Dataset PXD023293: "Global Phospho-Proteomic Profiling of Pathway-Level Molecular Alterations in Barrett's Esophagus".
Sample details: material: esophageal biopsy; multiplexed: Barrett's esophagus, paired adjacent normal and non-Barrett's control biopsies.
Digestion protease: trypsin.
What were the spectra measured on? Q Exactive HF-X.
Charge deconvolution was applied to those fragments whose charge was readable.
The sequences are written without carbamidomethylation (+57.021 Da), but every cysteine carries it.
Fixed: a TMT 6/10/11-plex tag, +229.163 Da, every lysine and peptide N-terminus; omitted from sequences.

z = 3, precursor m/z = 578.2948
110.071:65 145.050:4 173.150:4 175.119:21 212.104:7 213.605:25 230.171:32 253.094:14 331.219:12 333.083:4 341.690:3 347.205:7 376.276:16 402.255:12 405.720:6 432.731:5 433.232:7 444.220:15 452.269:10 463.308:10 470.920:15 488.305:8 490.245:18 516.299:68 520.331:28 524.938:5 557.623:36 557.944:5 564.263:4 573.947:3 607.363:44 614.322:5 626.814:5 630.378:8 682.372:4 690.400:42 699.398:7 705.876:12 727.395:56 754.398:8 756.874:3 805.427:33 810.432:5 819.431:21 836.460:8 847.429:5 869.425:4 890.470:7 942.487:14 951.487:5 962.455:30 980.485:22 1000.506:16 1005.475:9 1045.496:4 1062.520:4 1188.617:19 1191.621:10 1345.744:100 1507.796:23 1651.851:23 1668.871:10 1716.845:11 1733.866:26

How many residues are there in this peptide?
The peptide is 12 residues long.

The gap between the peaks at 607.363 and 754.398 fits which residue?
The residue matching the gap of 147.035 is methionine (M) with oxidation, residue mass 147.035.

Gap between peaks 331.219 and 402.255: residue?
The gap is 71.036, which matches alanine (A), residue mass 71.037.

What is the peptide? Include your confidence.
TANPNHDM[+15.9949]SGSK
Assignment confidence: confident, 99%
Other contenders: n/a

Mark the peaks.
y1: 376.276
y2: 463.308
y3: 520.331
y4: 607.363
y5: 754.398
y6: 869.425
b1: 331.219
b2: 402.255
b3: 516.299
b5: 727.395
b6^2+: 432.731
b7^2+: 490.245
y5-CH4SO: 690.400
y6-CH4SO: 805.427
y7-CH4SO: 942.487
b6-NH3: 847.429
b7-NH3: 962.455
b8-CH4SO: 1062.520
a3: 488.305
a5: 699.398
immonium H: 110.071
intact tag: 230.171